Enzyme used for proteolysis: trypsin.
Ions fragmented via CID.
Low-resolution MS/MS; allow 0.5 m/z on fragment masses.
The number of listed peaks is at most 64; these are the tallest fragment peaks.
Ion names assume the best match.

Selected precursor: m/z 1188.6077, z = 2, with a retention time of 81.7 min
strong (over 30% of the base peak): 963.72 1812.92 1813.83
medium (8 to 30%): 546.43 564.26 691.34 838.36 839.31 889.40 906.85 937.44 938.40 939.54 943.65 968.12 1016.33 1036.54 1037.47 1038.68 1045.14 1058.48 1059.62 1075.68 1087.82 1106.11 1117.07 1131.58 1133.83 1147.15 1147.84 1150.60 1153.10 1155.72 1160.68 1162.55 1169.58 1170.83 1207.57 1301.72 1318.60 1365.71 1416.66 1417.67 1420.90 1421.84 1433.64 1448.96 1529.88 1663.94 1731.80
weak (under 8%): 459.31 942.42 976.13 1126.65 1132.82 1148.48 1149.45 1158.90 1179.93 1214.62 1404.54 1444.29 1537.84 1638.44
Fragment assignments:
459.31: y4
546.43: b5-H2O
564.26: b5
942.42: b9-H2O
943.65: y8
963.72: y18++
1045.14: y19++
1058.48: y9
1075.68: b10
1162.55: b11
1214.62: y11
1301.72: y12
1318.60: b13
1416.66: y13
1417.67: y13 iso1
1433.64: b14
1529.88: y14
1731.80: b17
1812.92: y17
1813.83: y17 iso1
Possible peptides:
  STVYLPADIDSGVDGQIWQLAK (prob. 99%)
Molecular formula: C107H166N26O35
Share of listed intensity explained: 45%
Cleavages seen: 11 of 21
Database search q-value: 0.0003
Precursor neutral mass: 2375.201 Da